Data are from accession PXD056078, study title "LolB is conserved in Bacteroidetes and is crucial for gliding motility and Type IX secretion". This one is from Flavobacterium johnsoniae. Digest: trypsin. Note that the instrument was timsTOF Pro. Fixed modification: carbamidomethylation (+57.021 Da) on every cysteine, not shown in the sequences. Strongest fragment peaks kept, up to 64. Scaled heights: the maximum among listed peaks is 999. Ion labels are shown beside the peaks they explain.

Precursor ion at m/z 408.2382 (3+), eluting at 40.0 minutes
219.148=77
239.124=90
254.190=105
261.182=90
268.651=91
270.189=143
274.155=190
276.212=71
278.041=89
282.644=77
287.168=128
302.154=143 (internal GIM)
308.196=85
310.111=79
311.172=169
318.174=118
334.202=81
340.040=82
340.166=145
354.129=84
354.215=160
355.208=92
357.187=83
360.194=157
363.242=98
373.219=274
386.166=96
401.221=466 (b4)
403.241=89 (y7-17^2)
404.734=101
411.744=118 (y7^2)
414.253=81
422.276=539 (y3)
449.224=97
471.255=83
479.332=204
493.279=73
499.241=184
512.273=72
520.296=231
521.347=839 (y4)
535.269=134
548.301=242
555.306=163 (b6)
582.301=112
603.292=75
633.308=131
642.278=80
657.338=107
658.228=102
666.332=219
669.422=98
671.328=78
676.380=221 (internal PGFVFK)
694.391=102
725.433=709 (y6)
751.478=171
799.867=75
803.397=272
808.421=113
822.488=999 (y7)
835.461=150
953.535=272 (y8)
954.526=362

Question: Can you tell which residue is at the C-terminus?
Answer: Lysine, K.

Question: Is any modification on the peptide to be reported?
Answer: No, nothing to report.

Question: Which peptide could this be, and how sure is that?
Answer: VGIMPGFVFKK (0.99)

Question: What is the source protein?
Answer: Succinate--CoA ligase [ADP-forming] subunit alpha (sucD, A0A1J7CGN8), residues 135 to 145.

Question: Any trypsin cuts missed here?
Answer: n = 1; after K10.

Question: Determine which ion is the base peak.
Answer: The ion at m/z 822.488 is y7, corresponding to the last 7 residues (PGFVFKK), charge 1+.